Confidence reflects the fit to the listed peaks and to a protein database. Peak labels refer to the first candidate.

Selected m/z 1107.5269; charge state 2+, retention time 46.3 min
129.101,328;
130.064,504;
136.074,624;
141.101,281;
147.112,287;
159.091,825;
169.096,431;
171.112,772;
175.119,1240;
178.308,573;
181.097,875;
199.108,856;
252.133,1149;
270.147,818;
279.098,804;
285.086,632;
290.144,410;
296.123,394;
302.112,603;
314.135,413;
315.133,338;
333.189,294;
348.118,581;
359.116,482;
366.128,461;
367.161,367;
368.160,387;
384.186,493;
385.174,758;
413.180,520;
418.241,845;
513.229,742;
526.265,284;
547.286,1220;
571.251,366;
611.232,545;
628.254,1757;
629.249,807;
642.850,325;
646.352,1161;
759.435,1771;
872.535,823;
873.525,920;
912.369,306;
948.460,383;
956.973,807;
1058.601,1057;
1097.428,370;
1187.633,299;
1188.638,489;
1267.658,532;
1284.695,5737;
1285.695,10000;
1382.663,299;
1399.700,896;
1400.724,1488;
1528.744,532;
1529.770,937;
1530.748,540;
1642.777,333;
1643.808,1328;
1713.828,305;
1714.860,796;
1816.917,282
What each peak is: y1 = 175.12; y2 = 290.14; y3 = 418.24; y4 = 547.29; y5 = 646.35; y6 = 759.44; y7 = 872.54; y8 = 1058.60; y9 = 1187.63; y10 = 1284.70; y10^2 = 642.85; y11 = 1399.70; y12 = 1528.74; y13 = 1643.81; y14 = 1714.86; y16^2 = 956.97; b2 = 302.11; b5 = 571.25; y10-17 = 1267.66; y16-17^2 = 948.46; int(PTA-18) = 252.13; int(PTA) = 270.15; int(DPT-18) = 296.12; int(DPT) = 314.14; int(DPTA) = 385.17; int(PEW) = 413.18; int(PEWI) = 526.27; immonium W = 159.09
Peptide: WDPTAN[Deamidated]EDPEWILVEKDR (probable, 85%); else WDPTANEDPEWILVEKDR with an M+1 precursor (outside chance, 5%)
Deamidation and a 13C precursor both add about 1 Da.
Mods: deamidation on N6
Formula: C99H144N24O34
Theoretical neutral mass: 2213.0277 Da
Neutral mass: 2213.039 Da
Order not fixed by the main ion series: W1-D2, P3-T4

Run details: The digestion used trypsin. The measurements used Orbitrap Fusion Lumos as the mass spectrometer and HCD for fragmentation.